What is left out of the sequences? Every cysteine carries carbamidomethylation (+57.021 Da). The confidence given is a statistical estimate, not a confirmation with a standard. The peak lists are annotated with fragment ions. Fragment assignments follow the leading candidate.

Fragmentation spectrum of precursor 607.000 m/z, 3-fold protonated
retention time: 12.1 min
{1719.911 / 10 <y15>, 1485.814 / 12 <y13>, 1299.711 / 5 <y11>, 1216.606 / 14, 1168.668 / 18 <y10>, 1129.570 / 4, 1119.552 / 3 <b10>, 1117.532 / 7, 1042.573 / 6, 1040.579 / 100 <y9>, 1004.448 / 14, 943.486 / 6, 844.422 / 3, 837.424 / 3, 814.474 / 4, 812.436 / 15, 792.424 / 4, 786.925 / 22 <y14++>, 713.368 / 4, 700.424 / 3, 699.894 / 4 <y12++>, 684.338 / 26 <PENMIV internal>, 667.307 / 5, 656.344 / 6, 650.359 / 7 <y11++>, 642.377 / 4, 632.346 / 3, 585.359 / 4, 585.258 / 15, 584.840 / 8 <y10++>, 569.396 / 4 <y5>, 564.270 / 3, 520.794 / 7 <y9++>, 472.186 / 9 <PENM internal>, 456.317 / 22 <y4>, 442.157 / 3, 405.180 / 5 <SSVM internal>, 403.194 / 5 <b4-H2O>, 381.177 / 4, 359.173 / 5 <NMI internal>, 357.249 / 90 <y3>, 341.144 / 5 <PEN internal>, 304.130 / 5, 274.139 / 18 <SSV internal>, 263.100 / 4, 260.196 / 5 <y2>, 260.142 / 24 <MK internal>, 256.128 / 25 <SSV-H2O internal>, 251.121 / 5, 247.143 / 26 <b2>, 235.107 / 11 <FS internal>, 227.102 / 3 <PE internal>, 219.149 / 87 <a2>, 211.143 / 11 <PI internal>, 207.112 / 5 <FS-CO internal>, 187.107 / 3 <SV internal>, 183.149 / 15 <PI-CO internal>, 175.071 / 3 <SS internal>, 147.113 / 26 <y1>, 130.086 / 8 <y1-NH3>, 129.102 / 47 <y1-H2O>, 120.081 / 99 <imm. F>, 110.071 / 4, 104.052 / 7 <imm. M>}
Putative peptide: VFSSVMKPENMIVPIK
Conf.: 99%
Mods: none
Formula: C83H139N19O22S2
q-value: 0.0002
Measured neutral mass: 1817.978 Da

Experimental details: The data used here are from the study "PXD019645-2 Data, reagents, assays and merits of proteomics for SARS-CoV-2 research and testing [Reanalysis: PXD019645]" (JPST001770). Proteolysis was carried out with trypsin. Instrument: Orbitrap Fusion Lumos.